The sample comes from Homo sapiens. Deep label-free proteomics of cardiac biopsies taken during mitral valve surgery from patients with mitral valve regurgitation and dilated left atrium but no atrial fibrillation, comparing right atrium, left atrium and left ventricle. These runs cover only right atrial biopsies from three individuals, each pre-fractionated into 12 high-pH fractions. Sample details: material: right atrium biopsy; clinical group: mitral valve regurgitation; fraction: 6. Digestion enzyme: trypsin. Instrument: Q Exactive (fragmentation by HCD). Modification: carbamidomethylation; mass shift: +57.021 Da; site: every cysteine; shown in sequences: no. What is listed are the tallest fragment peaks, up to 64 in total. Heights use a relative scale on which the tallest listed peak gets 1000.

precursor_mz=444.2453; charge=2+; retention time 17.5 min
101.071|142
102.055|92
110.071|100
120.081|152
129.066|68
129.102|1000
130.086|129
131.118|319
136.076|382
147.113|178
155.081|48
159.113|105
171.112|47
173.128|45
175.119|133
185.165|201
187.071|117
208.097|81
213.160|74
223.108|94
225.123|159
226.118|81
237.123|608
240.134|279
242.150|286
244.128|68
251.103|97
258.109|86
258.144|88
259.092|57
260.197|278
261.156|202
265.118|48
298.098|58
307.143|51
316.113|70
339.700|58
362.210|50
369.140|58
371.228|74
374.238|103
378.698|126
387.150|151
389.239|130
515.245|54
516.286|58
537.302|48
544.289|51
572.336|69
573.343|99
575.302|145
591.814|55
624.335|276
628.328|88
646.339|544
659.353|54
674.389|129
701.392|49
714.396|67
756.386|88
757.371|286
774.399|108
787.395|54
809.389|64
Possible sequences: no reliable match
Precursor neutral mass: 886.476 Da